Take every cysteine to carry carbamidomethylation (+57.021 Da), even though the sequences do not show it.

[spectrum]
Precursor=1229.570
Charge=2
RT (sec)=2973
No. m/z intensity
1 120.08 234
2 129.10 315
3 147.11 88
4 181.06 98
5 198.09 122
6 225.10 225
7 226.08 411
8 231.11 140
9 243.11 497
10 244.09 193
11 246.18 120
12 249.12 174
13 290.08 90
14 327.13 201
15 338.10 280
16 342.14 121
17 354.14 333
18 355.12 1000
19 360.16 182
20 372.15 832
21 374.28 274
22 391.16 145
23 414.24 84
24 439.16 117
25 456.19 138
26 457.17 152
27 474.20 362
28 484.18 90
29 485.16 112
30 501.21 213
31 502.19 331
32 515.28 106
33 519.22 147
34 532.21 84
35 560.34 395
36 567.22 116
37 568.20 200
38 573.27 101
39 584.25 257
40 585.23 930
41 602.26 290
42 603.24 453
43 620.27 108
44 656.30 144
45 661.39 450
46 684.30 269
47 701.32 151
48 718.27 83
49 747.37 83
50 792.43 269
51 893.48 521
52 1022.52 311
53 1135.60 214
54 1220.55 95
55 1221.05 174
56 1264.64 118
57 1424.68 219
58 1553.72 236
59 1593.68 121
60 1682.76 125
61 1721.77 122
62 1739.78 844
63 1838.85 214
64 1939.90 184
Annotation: 147.11 [y1 +K]; 246.18 [y2 +V]; 374.28 [y3 +K]; 560.34 [y5 +GE]; 661.39 [y6 +T]; 792.43 [y7 +M]; 893.48 [y8 +T]; 1022.52 [y9 +E]; 1135.60 [y10 +L]; 1264.64 [y11 +E]; 1424.68 [y12 +C]; 1553.72 [y13 +E]; 1682.76 [y14 +E]; 1739.78 [y15 +G]; 1838.85 [y16 +V]; 1939.90 [y17 +T]; 243.11 [b2 +QN]; 372.15 [b3 +E]; 519.22 [b4 +F]; 620.27 [b5 +T]; 129.10 [y1-H2O]; 1721.77 [y15-H2O]; 225.10 [b2-H2O]; 226.08 [b2-NH3]; 354.14 [b3-H2O]; 355.12 [b3-NH3]; 501.21 [b4-H2O]; 502.19 [b4-NH3]; 602.26 [b5-H2O]; 603.24 [b5-NH3]; 701.32 [b6-H2O]; 1220.55 [p-H2O(2+)]; 1221.05 [p-NH3(2+)]; 231.11 [int FT-H2O]; 244.09 [int NE]; 249.12 [int FT]; 290.08 [int EC]; 391.16 [int NEF]; 414.24 [int GEKV]; 532.21 [int ECEL]; 120.08 [F immonium]
Rank 1: QNEFTVGEECELETMTGEKVK
Reliability: 0.99
Elemental formula: C102H164N26O40S2; Theoretical neutral mass: 2457.1040 Da

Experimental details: Taxon: Homo sapiens. Sample details: clinical group: histologically normal; time: fetal; material: liver; extract: basic reversed-phase peptide fractionation; method: basic reversed-phase fractionation, LTQ Orbitrap Elite; fraction: 15. Fragmented by HCD.